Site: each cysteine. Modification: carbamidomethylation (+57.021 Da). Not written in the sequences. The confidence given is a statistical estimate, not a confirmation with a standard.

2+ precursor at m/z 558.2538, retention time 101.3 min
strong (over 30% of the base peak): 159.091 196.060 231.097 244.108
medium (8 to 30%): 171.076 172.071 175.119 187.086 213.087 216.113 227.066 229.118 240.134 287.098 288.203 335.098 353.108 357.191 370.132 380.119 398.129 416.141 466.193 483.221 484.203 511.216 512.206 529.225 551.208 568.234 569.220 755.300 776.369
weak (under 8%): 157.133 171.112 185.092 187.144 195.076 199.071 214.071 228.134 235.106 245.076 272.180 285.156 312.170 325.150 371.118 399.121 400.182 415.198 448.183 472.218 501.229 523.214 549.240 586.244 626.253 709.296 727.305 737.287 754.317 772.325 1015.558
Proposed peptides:
1. EDGNIGWIDP (confidence 0.99)
Precursor error: -0.1 ppm
Stretches of unproven order: E1-D2, G3-N4, D9-P10
What each peak is:
159.091 W immonium
171.112 int IG
172.071 int GN
213.087 y2-H2O
216.113 int GW-CO
227.066 b2-H2O
228.134 int NI
229.118 int ID
231.097 y2
244.108 int GW
245.076 b2
285.156 int GNI
287.098 int DGN
357.191 int IGW
398.129 b4-H2O
400.182 int DGNI
415.198 int WID
416.141 b4
472.218 int GWID
501.229 a5
511.216 b5-H2O
529.225 b5
568.234 b6-H2O
569.220 b6-NH3
586.244 b6
754.317 b7-H2O
755.300 b7-NH3
772.325 b7

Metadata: The study covers Alteromonas macleodii and Ruegeria pomeroyi DSS-3. The enzyme used for digestion was trypsin. Data were collected on Orbitrap Fusion.